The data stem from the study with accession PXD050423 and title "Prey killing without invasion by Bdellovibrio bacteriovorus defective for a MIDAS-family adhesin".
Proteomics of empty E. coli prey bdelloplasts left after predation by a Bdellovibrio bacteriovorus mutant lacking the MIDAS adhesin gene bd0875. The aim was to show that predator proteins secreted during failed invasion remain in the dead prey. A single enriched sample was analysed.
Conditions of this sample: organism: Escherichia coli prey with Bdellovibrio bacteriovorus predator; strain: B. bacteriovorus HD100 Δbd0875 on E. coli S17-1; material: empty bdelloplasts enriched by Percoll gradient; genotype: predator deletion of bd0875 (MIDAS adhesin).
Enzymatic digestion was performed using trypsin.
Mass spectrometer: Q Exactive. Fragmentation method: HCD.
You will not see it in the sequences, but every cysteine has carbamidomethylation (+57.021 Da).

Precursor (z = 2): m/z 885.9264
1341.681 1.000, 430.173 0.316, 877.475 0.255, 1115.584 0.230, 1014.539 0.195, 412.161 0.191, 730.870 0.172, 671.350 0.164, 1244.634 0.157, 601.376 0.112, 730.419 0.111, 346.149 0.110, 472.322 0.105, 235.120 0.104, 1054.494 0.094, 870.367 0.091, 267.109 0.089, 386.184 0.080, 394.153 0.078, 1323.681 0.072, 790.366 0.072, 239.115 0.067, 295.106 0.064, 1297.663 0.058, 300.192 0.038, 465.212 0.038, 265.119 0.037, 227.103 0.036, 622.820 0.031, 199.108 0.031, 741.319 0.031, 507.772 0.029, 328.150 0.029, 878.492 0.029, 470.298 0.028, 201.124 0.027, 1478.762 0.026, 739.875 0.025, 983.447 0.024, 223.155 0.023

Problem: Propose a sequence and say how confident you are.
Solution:
#1 YEHPETHFEELALR | 99%

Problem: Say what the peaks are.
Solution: y(4) at 472.32 | y(5) at 601.38 | y(6) at 730.42 | y(7) at 877.48 | y(8) at 1014.54 | y(8)^2 at 507.77 | y(9) at 1115.58 | y(10) at 1244.63 | y(10)^2 at 622.82 | y(11) at 1341.68 | y(11)^2 at 671.35 | y(12) at 1478.76 | y(12)^2 at 739.88 | b(3) at 430.17 | y(11)-H2O at 1323.68 | y(12)-H2O^2 at 730.87 | b(3)-H2O at 412.16 | a(2) at 265.12 | int(PE-CO) at 199.11 | int(PE) at 227.10 | int(HP) at 235.12 | int(TH) at 239.12 | int(EH) at 267.11 | int(PET) at 328.15 | int(THF) at 386.18 | int(HPET) at 465.21 | int(PETHFE) at 741.32

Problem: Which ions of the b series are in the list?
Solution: b3.